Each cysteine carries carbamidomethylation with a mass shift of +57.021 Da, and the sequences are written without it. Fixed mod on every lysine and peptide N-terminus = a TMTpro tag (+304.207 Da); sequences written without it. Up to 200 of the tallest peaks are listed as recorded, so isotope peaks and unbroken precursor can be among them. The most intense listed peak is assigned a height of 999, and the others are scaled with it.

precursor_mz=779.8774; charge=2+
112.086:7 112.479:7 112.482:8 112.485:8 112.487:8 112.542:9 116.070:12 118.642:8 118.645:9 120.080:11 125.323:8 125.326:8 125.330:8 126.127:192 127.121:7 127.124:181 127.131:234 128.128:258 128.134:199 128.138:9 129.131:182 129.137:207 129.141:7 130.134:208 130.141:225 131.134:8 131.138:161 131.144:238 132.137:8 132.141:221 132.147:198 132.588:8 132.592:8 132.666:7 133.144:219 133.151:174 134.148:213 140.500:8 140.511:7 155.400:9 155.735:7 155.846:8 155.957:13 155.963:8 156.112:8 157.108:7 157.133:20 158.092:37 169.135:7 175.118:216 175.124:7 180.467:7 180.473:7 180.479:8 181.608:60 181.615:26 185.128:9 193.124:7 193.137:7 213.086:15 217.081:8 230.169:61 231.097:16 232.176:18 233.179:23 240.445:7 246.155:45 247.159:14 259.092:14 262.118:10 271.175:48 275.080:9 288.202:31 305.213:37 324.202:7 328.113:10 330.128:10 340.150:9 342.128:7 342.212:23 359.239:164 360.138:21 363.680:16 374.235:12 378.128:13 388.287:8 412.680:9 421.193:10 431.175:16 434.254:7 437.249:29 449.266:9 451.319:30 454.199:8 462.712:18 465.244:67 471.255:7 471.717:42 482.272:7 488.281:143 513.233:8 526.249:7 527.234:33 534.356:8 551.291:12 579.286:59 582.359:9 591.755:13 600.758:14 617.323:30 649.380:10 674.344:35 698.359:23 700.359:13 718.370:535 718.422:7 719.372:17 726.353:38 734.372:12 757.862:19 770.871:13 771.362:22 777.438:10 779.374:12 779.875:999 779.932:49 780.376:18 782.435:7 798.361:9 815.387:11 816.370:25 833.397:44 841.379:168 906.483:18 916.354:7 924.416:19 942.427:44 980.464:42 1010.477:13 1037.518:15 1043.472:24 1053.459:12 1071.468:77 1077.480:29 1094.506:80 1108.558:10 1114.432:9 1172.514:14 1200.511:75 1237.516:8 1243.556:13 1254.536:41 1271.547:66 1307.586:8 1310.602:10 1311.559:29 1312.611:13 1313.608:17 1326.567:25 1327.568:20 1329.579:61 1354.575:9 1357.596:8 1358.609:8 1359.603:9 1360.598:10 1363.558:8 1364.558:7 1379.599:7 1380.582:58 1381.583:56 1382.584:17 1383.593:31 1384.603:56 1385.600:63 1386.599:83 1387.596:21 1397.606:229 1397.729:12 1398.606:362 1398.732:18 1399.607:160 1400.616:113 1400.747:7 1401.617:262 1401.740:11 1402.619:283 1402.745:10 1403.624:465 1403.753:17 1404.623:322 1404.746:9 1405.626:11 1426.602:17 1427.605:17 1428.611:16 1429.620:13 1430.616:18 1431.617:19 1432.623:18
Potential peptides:
1) CNFDTEEALR: 99%
Error: -1.0 ppm
Intensity explained: 62%
Backbone bonds with an ion: 9 of 9
Source protein: Mesoderm induction early response protein 1 (MIER1, Q8N108)
Labelled peaks: 112.086 is immonium R-NH3; 120.080 is immonium F; 126.127 is reporter ion; 127.121 is reporter ion; 127.124 is reporter ion; 127.131 is reporter ion; 128.128 is reporter ion; 128.134 is reporter ion; 128.138 is reporter ion; 129.131 is reporter ion; 129.137 is reporter ion; 129.141 is reporter ion; 130.134 is reporter ion; 130.141 is reporter ion; 131.134 is reporter ion; 131.138 is reporter ion; 131.144 is reporter ion; 132.137 is reporter ion; 132.141 is reporter ion; 132.147 is reporter ion; 133.144 is reporter ion; 133.151 is reporter ion; 134.148 is reporter ion; 157.108 is y1-H2O; 157.133 is internal-AL-CO; 158.092 is y1-NH3; 175.118 is y1; 185.128 is internal-AL; 213.086 is internal-TE-H2O; 217.081 is internal-DT; 231.097 is internal-TE; 259.092 is internal-EE; 262.118 is internal-NF; 271.175 is y2-NH3; 288.202 is y2; 305.213 is whole tag; 330.128 is internal-EEA; 342.128 is internal-TEE-H2O; 342.212 is y3-NH3; 359.239 is y3; 360.138 is internal-TEE; 431.175 is internal-TEEA; 437.249 is a1; 465.244 is b1; 471.255 is y4-NH3; 488.281 is y4; 551.291 is a2; 579.286 is b2; 617.323 is y5; 698.359 is a3; 700.359 is y6-H2O; 718.370 is y6; 719.372 is y6 iso1; 726.353 is b3; 770.871 is p-H2O(2+); 771.362 is p-NH3(2+); 779.875 is p(2+); 780.376 is p(2+) iso1; 815.387 is y7-H2O; 816.370 is y7-NH3; 833.397 is y7; 841.379 is b4; 924.416 is b5-H2O; 942.427 is b5; 980.464 is y8; 1043.472 is a6; 1053.459 is b6-H2O; 1071.468 is b6; 1077.480 is y9-NH3; 1094.506 is y9; 1172.514 is a7; 1200.511 is b7; 1243.556 is a8; 1271.547 is b8

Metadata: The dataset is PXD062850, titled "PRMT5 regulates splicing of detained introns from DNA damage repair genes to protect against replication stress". The origin of the sample is Homo sapiens. The sample: material: Merkel cell carcinoma cells. Proteins were proteolysed with trypsin. MS/MS on Orbitrap Eclipse, fragmentation by HCD.